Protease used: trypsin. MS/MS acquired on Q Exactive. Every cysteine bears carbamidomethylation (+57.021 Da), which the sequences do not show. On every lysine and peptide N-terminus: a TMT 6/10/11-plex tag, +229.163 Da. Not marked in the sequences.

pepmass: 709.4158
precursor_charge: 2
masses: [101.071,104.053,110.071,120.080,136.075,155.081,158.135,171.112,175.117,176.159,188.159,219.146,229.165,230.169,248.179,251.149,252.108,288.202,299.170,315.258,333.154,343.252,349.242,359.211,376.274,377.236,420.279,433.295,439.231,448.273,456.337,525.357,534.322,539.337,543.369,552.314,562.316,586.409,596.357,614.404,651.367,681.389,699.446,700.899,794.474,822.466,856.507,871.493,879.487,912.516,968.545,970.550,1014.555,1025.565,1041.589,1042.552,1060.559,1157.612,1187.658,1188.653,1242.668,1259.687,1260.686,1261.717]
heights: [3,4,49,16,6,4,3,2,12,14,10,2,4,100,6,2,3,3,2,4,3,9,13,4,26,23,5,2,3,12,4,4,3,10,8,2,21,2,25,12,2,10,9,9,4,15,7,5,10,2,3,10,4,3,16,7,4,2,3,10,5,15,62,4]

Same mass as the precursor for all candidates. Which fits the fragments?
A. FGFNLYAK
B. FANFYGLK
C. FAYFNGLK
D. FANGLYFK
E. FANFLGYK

E
The number of matched b and y ions is 4 for A, 8 for B, 6 for C, 8 for D and 12 for E.

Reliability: 99%
Assignments: 376.274 -> y1 +K | 539.337 -> y2 +Y | 596.357 -> y3 +G | 856.507 -> y5 +FL | 970.550 -> y6 +N | 1041.589 -> y7 +A | 377.236 -> b1 +F | 448.273 -> b2 +A | 562.316 -> b3 +N | 822.466 -> b5 +FL | 879.487 -> b6 +G | 1042.552 -> b7 +Y | 349.242 -> a1 | 420.279 -> a2 | 534.322 -> a3 | 794.474 -> a5 | 1014.555 -> a7 | 700.899 -> p-NH3²⁺ | 333.154 -> internal ANF | 120.080 -> immonium F | 136.075 -> immonium Y | 230.169 -> cleaved tag